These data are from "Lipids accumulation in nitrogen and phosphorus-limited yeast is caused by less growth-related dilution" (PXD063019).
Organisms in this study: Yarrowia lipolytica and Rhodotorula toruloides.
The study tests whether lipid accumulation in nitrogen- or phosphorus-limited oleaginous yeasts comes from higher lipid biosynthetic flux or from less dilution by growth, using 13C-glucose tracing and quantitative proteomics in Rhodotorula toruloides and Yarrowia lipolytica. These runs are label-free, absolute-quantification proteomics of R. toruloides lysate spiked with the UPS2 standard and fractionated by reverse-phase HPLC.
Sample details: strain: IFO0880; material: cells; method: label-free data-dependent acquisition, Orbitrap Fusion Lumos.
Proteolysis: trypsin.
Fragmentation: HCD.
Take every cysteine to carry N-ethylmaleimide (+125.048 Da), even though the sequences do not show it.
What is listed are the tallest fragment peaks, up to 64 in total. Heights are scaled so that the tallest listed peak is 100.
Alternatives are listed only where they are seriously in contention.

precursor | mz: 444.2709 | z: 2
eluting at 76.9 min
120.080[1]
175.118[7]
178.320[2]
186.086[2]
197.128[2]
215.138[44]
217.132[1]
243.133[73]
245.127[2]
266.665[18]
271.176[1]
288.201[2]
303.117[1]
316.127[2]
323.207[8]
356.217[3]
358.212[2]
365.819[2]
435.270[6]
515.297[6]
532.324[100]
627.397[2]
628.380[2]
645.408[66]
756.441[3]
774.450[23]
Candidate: LELPFIR (prob. 75%) / LEIPFLR (prob. 20%)
I/L variants: identical fragment masses.
Observed mass: 886.527 Da
Fragment annotation for the first candidate: 120.080 -> imm F, 175.118 -> y1, 215.138 -> a2, 217.132 -> int. PF-CO, 243.133 -> b2, 245.127 -> int. PF, 266.665 -> y4++, 271.176 -> y2-NH3, 288.201 -> y2, 323.207 -> y5++, 356.217 -> b3, 358.212 -> int. LPF, 435.270 -> y3, 515.297 -> y4-NH3, 532.324 -> y4, 628.380 -> y5-NH3, 645.408 -> y5, 756.441 -> y6-H2O, 774.450 -> y6